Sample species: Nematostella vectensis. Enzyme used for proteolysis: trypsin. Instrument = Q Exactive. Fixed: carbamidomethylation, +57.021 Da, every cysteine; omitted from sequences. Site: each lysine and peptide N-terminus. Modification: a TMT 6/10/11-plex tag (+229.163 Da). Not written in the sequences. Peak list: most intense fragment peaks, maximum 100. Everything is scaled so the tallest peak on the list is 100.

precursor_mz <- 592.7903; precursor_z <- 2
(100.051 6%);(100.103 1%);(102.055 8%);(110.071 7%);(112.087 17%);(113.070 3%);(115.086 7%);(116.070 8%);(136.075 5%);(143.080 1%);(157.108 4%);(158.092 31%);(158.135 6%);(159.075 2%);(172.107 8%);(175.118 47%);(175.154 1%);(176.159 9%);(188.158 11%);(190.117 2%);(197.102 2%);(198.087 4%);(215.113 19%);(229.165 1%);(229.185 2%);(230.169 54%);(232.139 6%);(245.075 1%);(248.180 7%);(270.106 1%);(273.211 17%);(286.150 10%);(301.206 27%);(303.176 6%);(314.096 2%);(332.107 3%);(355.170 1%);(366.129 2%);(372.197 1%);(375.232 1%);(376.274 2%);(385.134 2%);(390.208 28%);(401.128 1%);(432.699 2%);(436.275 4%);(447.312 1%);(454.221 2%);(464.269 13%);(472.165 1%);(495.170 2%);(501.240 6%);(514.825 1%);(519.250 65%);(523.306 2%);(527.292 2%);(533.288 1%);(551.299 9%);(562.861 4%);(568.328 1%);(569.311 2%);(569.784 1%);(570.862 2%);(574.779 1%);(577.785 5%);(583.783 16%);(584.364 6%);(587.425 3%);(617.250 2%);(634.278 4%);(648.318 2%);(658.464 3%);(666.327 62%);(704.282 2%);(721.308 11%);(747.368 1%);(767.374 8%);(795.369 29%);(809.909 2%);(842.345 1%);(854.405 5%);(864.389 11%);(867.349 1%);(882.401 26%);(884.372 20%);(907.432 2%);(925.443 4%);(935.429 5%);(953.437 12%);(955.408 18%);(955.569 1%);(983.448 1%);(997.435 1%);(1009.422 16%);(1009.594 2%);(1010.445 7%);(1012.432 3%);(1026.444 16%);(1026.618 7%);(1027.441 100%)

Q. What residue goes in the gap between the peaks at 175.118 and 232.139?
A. The two peaks differ by 57.021; this matches glycine (G), residue mass 57.021.

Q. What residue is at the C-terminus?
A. Arginine (R)

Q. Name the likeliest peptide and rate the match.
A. {"AYSDESAGR": "99%"}

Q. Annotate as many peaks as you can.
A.
y1+: 175.118
y2+: 232.139
y3+: 303.176
y4+: 390.208
y5+: 519.250
y6+: 634.278
y7+: 721.308
y8+: 884.372
b1+: 301.206
b2+: 464.269
b3+: 551.299
b4+: 666.327
b5+: 795.369
b6+: 882.401
b7+: 953.437
y1-H2O+: 157.108
y1-NH3+: 158.092
y2-NH3+: 215.113
y3-NH3+: 286.150
y4-H2O+: 372.197
y5-H2O+: 501.240
y6-NH3+: 617.250
y7-NH3+: 704.282
y8-NH3+: 867.349
b3-H2O+: 533.288
b4-H2O+: 648.318
b6-H2O+: 864.389
b7-H2O+: 935.429
a1+: 273.211
a2+: 436.275
a3+: 523.306
a5+: 767.374
a6+: 854.405
a7+: 925.443
precursor-H2O++: 583.783
int SA: 159.075
int DE: 245.075
int SDE-H2O: 314.096
int SDE: 332.107
int YSD: 366.129
int YSDE: 495.170
E immonium: 102.055
R-NH3 immonium: 112.087
Y immonium: 136.075
whole tag: 230.169